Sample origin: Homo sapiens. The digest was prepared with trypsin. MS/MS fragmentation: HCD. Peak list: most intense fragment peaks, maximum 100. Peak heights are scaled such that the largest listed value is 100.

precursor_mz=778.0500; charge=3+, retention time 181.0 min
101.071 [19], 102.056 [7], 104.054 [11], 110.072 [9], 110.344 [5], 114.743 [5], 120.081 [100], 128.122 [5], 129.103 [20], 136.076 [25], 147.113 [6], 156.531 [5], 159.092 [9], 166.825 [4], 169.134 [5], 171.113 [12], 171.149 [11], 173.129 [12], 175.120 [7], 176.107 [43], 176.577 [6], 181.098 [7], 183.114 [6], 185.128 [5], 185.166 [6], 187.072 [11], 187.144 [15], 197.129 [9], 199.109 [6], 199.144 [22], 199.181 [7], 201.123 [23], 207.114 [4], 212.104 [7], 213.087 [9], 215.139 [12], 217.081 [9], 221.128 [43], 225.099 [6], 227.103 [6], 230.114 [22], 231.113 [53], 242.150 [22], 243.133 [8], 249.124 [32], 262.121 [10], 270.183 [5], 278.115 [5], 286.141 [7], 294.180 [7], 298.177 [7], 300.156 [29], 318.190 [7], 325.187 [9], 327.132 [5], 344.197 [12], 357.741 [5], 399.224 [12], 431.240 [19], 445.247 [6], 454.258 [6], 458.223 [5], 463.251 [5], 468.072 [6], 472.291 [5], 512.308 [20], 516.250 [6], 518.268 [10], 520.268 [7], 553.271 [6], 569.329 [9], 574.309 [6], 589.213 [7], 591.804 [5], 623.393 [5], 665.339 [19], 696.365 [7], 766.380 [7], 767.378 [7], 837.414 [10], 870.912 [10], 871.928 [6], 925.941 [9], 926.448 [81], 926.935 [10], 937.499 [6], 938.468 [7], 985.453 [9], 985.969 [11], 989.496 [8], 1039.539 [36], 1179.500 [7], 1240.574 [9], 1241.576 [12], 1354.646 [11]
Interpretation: FTLTQSEADADILFNFSHFK selected as M+1
Estimated confidence: probable, 90%
Alternatives: none
Explained intensity: 46% | Cleavages seen: 12 of 19 | Protein match: Tubulin--tyrosine ligase-like protein 12 (TTLL12, Q14166) | Species: Homo sapiens
Ions assigned: 120.081 = imm(F) | 926.448 = y_7+ | 231.113 = b_2-H2O+ | 221.128 = a_2+ | 1039.539 = y_8+ | 249.124 = b_2+ | 300.156 = int. ADI | 129.103 = y_1-H2O+ | 665.339 = y_5+ | 101.071 = imm(Q) | 431.240 = y_3+ | 344.197 = b_3-H2O+ | 870.912 = y_15++ | 518.268 = y_4+ | 110.072 = imm(H) | 925.941 = y_16-H2O++ | 985.453 = y_17++ | 520.268 = y_8++ | 1179.500 = b_11+ | 294.180 = y_2+ | 102.056 = imm(E) | 147.113 = y_1+ | 445.247 = b_4-H2O+ | 463.251 = b_4+